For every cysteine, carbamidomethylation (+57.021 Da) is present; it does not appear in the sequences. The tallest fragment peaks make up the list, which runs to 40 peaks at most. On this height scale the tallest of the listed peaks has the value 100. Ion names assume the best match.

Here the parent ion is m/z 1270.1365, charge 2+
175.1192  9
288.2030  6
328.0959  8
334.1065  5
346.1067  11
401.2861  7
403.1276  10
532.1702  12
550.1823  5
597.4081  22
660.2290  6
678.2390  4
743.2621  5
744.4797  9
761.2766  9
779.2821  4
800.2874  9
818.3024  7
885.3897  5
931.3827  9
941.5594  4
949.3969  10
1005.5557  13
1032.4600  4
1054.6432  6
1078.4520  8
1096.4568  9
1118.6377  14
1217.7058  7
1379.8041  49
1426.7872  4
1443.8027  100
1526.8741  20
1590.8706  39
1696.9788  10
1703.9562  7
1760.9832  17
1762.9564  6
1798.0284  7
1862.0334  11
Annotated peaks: 1443.80 is y(12), 1379.80 is y(12)-CH4SO, 1590.87 is y(13), 597.41 is y(5), 1526.87 is y(13)-CH4SO, 1760.98 is y(15), 1118.64 is y(9), 1005.56 is y(8), 532.17 is b(5)-H2O, 1862.03 is y(16), 346.11 is b(3)-H2O, 403.13 is b(4)-H2O, 1696.98 is y(15)-CH4SO, 949.40 is b(9), 175.12 is y(1), 1096.46 is b(10), 761.28 is b(7)-H2O, 744.48 is y(6), 931.38 is b(9)-H2O, 1078.45 is b(10)-H2O, 1798.03 is y(16)-CH4SO, 818.30 is b(8)-H2O, 1217.71 is y(10), 401.29 is y(3), 1703.96 is y(14), 288.20 is y(2), 1054.64 is y(9)-CH4SO, 660.23 is b(6)-H2O, 550.18 is b(5), 885.39 is b(9)-CH4SO, 334.11 is internal-M[+15.9949]GE, 678.24 is b(6), 941.56 is y(8)-CH4SO, 1032.46 is b(10)-CH4SO, 1426.79 is y(12)-NH3, 779.28 is b(7)
Top hit: ESM[+15.9949]GEQTGLFPEVLNM[+15.9949]FPVLLR (secure, 99%)
Mods: oxidation on M3 and oxidation on M16 | Molecular formula: C113H179N27O35S2 | Error: +3.4 ppm | Matched intensity: 95% | Backbone bonds with an ion: 14 of 21 | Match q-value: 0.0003 | Species: Rattus norvegicus | Residues whose order the peaks leave open: E1-E5, P11-E12, N15-M16, P18-V19

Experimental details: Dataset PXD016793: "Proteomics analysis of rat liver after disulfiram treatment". Material from Rattus norvegicus was analysed. The sample: strain: Sprague-Dawley; material: liver; treatment: none (standard diet alone); dose: 0 mg/kg body weight; medium: standard diet; time: 12 weeks. The protein sample was treated with trypsin for digestion. Fragment spectra were generated by HCD and measured on Q Exactive.